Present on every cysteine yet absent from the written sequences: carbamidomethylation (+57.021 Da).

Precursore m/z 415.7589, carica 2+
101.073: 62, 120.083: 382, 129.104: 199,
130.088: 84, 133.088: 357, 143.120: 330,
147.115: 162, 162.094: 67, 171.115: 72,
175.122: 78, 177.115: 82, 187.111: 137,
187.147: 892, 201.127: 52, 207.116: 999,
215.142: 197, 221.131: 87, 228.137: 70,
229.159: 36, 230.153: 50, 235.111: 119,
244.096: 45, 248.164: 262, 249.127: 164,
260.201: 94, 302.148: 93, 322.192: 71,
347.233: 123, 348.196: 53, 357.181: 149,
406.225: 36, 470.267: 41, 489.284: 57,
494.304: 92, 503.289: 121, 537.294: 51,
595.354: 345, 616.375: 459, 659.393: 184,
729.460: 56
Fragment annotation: 129.104 (y1-H2O), 130.088 (y1-NH3), 147.115 (y1), 187.147 (a2), 215.142 (b2), 260.201 (y2), 357.181 (int. INE), 470.267 (int. LINE), 503.289 (y4), 616.375 (y5), 729.460 (y6)
Sequence: TLINELK (almost certain, 99%)
PTMs: none
Elemental formula: C37H67N9O12
Mass error: +14.8 ppm
Intensity explained: 35%
Cleavages seen: 5 of 6
Source protein: Phosphate acetyltransferase (pta, A0A1D2L2U4)
Measured neutral mass: 829.503 Da
Residues whose order the peaks leave open: N4-E5

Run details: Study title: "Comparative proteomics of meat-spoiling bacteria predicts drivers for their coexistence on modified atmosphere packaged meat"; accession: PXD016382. Sample details: material: bacterial cells; medium: meat simulation medium; time: exponential growth phase. For digestion, trypsin was used. Instrument: Q Exactive HF-X; fragmentation: HCD.